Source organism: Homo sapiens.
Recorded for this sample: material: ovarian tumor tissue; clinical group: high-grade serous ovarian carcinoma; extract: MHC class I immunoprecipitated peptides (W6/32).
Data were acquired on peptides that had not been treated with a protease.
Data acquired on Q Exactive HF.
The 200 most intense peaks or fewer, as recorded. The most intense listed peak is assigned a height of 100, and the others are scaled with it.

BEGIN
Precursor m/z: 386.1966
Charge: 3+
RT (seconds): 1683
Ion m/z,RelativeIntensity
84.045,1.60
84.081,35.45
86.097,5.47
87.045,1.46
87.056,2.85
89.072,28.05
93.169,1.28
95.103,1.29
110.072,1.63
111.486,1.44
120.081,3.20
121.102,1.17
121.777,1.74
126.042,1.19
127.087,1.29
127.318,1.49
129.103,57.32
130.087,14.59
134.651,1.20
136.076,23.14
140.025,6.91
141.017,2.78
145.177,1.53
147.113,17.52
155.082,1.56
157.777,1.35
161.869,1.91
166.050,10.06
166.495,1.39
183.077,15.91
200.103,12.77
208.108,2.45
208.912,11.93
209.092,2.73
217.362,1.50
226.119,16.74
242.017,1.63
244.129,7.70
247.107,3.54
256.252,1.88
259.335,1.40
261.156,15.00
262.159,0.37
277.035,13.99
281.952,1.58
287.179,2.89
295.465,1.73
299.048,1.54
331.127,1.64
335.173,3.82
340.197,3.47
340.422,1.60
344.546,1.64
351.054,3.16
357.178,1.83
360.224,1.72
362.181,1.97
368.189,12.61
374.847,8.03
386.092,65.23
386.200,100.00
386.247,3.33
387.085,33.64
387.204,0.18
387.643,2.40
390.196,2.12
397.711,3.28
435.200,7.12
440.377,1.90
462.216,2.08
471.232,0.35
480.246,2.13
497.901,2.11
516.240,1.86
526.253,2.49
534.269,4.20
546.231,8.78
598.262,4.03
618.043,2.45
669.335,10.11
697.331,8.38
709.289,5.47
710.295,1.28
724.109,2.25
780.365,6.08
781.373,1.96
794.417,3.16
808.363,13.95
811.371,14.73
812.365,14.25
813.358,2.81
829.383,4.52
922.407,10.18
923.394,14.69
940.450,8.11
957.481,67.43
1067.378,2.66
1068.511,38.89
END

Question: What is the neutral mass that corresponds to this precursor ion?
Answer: 1155.568 Da; that is (m/z − 1.00728) times 3.

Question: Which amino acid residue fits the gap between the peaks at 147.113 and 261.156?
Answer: The gap comes to 114.043. The residue that fits is asparagine (N), residue mass 114.043.

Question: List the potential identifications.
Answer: AQYDRYVNK (high, 99%)

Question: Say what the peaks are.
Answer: {"386.200": "precursor(3+)", "957.481": "y7", "129.103": "y1-18", "1068.511": "y8-17", "84.081": "imm(K-17)", "136.076": "imm(Y)", "147.113": "y1", "183.077": "b2-17", "261.156": "y2", "130.087": "y1-17", "200.103": "b2", "940.450": "y7-17", "244.129": "y2-17", "435.200": "internal YDR", "534.269": "y8-18(2+)", "598.262": "internal YDRY", "335.173": "a3", "340.197": "y5(2+)", "397.711": "y6(2+)", "794.417": "y6", "87.056": "imm(N)", "360.224": "y3", "84.045": "imm(Q-17)", "262.159": "y2+i"}

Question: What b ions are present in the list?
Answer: b2.

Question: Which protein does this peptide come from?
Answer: Periplakin (PPL, O60437), residues 1733 to 1741.

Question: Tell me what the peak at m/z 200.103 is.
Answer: The peak at m/z 200.103 is the ion b2, which here means the first 2 residues (AQ), charge 1+.

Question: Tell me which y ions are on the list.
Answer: y1, y2, y3, y5, y6 and y7.